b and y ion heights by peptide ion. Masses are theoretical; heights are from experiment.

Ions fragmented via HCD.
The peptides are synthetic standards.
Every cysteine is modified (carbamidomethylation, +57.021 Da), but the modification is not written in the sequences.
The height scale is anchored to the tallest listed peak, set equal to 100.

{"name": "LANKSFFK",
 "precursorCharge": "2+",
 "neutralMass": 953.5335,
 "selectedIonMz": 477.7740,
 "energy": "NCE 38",
 "mz": [147.11, 185.13, 294.18, 385.71, 421.23, 441.25, 528.28, 656.38, 770.42, 841.46],
 "height": [100, 31, 54, 10, 13, 31, 63, 26, 30, 36],
 "ion": ["y1", "b2", "y2", "y6 2+", "y7 2+", "y3", "y4", "y5", "y6", "y7"]}

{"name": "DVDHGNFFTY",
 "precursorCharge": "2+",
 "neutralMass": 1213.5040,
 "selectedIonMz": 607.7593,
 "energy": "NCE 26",
 "mz": [182.08, 215.10, 283.13, 393.16, 430.20, 466.70, 467.19, 517.22, 524.21, 638.25, 785.32, 932.39, 1000.42, 1033.44],
 "height": [68, 2, 78, 4, 4, 5, 7, 29, 3, 14, 63, 100, 3, 39],
 "ion": ["y1", "b2", "y2", "b7 2+", "y3", "b8 2+", "b4", "b9 2+", "b5", "b6", "b7", "b8", "y8", "b9"]}

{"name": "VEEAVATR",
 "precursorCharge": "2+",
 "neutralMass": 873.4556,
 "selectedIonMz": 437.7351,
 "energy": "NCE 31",
 "mz": [175.12, 229.12, 276.17, 347.20, 446.27, 517.31, 646.35, 775.39],
 "height": [12, 39, 10, 35, 19, 37, 100, 54],
 "ion": ["y1", "b2", "y2", "y3", "y4", "y5", "y6", "y7"]}